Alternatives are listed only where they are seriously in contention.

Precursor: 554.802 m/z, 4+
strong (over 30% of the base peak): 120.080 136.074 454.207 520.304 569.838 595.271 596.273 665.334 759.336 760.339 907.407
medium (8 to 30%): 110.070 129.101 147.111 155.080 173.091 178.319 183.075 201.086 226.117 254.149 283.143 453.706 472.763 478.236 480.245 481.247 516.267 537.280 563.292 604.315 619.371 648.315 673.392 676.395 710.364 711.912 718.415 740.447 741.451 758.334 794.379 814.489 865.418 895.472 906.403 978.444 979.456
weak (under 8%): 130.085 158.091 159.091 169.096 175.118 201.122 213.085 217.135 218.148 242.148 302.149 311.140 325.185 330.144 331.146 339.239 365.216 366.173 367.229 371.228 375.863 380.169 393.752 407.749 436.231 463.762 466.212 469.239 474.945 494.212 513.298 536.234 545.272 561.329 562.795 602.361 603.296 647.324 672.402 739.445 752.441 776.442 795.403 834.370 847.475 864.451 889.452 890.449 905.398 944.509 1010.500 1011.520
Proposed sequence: HQKPPIIPQVVNAEQTNFR
Conf.: 99%
Modifications: none
Bond coverage: 10 of 18
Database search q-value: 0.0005
Measured neutral mass: 2215.179 Da
Order not fixed by the main ion series: H1-I7, P8-Q9, N17-F18
Matched peaks:
mz,ion
110.070,immonium H
120.080,immonium F
158.091,y1-NH3
175.118,y1
325.185,PQV internal
407.749,b7++
436.231,y3
474.945,b13+++
520.304,b9++
537.280,y4
561.329,b10-NH3++
569.838,b10++
619.371,b11++
647.324,y5-H2O
648.315,y5-NH3
665.334,y5
676.395,b12++
711.912,b13++
776.442,b14++
794.379,y6
814.489,b7
865.418,y7
979.456,y8
Probably co-isolated: EAFYDDFAK (2+), giving y1 147.111, b2 201.086, y2 218.148, y3 365.216, y4 480.245, y5 595.271, y6 758.334, y7 905.398

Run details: The study's record names Yarrowia lipolytica and Rhodotorula toruloides. Experimental condition: strain: IFO0880; material: cells; method: label-free data-dependent acquisition, Orbitrap Fusion Lumos. Protease used: trypsin. Fragmentation by HCD.